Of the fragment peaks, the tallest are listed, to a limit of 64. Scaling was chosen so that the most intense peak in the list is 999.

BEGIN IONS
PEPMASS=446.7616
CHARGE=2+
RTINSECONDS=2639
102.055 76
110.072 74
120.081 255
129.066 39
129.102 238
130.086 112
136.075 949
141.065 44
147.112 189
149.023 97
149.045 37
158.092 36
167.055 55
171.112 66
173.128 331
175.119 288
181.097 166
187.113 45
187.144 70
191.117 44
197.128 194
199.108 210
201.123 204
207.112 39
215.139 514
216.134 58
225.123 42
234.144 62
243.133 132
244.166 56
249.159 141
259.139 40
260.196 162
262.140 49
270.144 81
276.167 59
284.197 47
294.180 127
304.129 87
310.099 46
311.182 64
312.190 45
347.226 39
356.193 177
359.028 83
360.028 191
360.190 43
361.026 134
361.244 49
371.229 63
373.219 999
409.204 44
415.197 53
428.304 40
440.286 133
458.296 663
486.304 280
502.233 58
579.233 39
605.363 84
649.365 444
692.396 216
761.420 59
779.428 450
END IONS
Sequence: ISSFPTIK (prob. 99%)
Monoisotopic mass: 891.5066 Da
Share of listed intensity explained: 34%
Bonds covered: 7 of 7
Protein's organism: Drosophila melanogaster
Residues the ladder does not order: none
Peak annotations: Imm-F = 120.081; y1-H2O = 129.102; y1-NH3 = 130.086; y1 = 147.112; a2 = 173.128; b2 = 201.123; y2 = 260.196; b3-H2O = 270.144; y5-H2O(2+) = 294.180; internal PTI = 312.190; y3 = 361.244; y4-H2O = 440.286; y4 = 458.296; y5 = 605.363; y6 = 692.396; y7-H2O = 761.420; y7 = 779.428

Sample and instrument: Origin (species): Drosophila melanogaster. Protease for the digest: trypsin. Instrument: Q Exactive (fragmentation by HCD).